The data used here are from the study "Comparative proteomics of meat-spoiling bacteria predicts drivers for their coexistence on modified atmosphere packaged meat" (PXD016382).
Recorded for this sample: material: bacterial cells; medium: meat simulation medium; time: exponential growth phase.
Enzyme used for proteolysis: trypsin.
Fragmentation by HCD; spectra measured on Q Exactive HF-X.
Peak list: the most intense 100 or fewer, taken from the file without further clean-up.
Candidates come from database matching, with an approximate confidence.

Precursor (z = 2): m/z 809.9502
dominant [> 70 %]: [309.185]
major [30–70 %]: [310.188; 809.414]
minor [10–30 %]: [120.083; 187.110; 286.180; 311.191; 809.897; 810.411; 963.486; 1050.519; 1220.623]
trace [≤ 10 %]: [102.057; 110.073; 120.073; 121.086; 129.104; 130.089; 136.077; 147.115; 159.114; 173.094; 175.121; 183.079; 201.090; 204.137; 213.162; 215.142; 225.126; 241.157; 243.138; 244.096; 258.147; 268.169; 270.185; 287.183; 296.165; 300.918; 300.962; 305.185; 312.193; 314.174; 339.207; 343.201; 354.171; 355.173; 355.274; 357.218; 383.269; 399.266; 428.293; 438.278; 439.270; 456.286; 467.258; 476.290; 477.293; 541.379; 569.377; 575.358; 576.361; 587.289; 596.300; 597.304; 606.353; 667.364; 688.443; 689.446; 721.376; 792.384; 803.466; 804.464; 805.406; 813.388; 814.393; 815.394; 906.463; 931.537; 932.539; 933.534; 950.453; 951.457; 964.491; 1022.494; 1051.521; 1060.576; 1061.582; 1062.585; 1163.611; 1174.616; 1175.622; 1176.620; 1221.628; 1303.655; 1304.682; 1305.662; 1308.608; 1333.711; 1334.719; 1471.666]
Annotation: y1 +K (147.115), y2 +G (204.137), y3 +T (305.185), y6 +STL (606.353), y7 +D (721.376), y9 +GQ (906.463), y10 +G (963.486), y11 +S (1050.519), y12 +I (1163.611), y13 +G (1220.623), y14 +L (1333.711), y14 2+ (667.364), b2 +SV (187.110), b3 +V (286.180), b4 +L (399.266), b5 +G (456.286), b6 +I (569.377), y1-H2O (129.104), y1-NH3 (130.089), b3-H2O (268.169), b5-H2O (438.278), a2 (159.114), a5 (428.293), a6 (541.379), internal GIS (258.147), internal VLG (270.185), internal VLGI (383.269), b3 isotope (287.183), y10 isotope (964.491), y11 isotope (1051.521), y13 isotope (1221.628), y14 isotope (1334.719)
Likeliest peptide: SVVLGISGGQDSTLTGK (confidence 99%)
Mods: none
Molecular formula: C68H119N19O26
Monoisotopic mass: 1617.8574 Da
Order not shown by the fragments: S1-V2, G9-Q10, S12-L14
Likely interfering peptide: EAIENEQDIVSTIR, 2+, precursor 808.92. Ions: y1 (175.121), b2 (201.090), b3 (314.174), y4 (476.290), y5 (575.358), y6 (688.443), y8 (931.537), y9 (1060.576), y10 (1174.616)